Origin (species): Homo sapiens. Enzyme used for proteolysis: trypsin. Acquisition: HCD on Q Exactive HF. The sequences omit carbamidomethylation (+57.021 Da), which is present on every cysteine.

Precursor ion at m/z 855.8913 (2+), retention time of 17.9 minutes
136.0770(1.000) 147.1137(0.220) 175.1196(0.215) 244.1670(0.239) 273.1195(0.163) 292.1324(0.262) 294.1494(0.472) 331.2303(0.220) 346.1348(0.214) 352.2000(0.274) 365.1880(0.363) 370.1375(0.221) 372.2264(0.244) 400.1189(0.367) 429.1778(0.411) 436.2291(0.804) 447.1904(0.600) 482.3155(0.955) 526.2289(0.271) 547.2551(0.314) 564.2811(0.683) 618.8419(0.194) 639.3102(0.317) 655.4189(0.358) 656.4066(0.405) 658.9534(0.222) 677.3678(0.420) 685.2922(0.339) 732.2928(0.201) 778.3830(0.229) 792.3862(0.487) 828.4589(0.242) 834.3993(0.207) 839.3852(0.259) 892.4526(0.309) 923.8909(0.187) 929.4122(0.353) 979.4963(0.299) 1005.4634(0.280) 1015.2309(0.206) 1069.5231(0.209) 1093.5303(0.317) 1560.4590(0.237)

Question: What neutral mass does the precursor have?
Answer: Mass (neutral) 1709.768 Da, computed as (m/z − 1.00728) × 2.

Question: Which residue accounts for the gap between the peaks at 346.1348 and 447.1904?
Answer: The distance between the peaks is 101.0556, which fits the residue mass of threonine (T), 101.0477.

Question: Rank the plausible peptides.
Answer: (-17.03)-QAYTGNNSSQIQAAM(+15.99)K
How sure: high, 99%

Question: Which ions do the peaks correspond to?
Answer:
136.08 → Y immonium
147.11 → y1
273.12 → internal-TGN
294.15 → y2
346.13 → b3
365.19 → y3
372.23 → y4-CH4SO
429.18 → b4-H2O
436.23 → y4
447.19 → b4
547.26 → y5-NH3
564.28 → y5
677.37 → y6
732.29 → b7
828.46 → y8-CH4SO
892.45 → y8
979.50 → y9
1093.53 → y10

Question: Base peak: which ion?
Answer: The peak at m/z 136.0770 comes from Y immonium, that is, the immonium ion of tyrosine.

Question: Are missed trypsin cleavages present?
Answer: No site was missed.

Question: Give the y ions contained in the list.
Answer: y1, y2, y3, y4, y5, y6, y8, y9 and y10.